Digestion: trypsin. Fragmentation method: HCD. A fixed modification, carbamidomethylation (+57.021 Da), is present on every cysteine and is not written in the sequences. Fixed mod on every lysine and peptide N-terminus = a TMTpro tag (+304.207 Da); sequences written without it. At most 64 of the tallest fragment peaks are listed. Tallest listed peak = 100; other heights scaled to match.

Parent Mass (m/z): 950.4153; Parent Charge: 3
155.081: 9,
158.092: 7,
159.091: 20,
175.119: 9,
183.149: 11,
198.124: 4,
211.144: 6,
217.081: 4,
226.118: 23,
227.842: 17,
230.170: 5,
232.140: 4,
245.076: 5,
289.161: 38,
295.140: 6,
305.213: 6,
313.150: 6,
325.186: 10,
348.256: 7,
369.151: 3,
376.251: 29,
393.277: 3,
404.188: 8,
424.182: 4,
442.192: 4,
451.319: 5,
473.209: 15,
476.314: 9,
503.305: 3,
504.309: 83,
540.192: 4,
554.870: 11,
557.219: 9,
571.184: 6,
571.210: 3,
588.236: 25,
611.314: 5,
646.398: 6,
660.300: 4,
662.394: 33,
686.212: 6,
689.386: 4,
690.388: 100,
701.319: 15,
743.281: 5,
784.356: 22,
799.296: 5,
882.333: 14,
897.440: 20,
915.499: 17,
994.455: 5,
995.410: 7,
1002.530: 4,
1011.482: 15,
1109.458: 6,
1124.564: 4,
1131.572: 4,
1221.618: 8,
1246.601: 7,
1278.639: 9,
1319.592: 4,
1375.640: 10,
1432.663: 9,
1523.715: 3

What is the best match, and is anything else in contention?
AQWPQSEDEGPLNLT[+79.9663]LDS[+79.9663]DGGR
Posterior probability: 0.99

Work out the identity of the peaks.
155.081 is GP internal; 158.092 is y1-NH3; 159.091 is immonium W; 175.119 is y1; 183.149 is PL-CO internal; 198.124 is PQ-CO internal; 211.144 is PL internal; 217.081 is SE internal; 226.118 is PQ internal; 232.140 is y2; 245.076 is ED internal; 289.161 is y3; 295.140 is PQS-H2O internal; 305.213 is whole tag; 313.150 is PQS internal; 325.186 is PLN internal; 348.256 is a1; 376.251 is b1; 404.188 is y4; 442.192 is PQSE internal; 473.209 is y5-H3PO4; 476.314 is a2; 504.309 is b2; 557.219 is PQSED internal; 571.184 is y5; 588.236 is y6-H3PO4; 660.300 is y12-H3PO4^2; 662.394 is a3; 686.212 is y6; 690.388 is b3; 701.319 is y7-H3PO4; 799.296 is y7; 882.333 is y8-H3PO4; 915.499 is b5; 995.410 is y9-H3PO4; 1002.530 is b6; 1109.458 is y10-H3PO4; 1131.572 is b7; 1246.601 is b8; 1319.592 is y12-H3PO4; 1375.640 is b9; 1432.663 is b10

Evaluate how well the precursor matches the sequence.
The theoretical m/z is 950.4166, which gives an error of -1.3 ppm.

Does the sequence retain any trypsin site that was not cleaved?
No missed cleavages.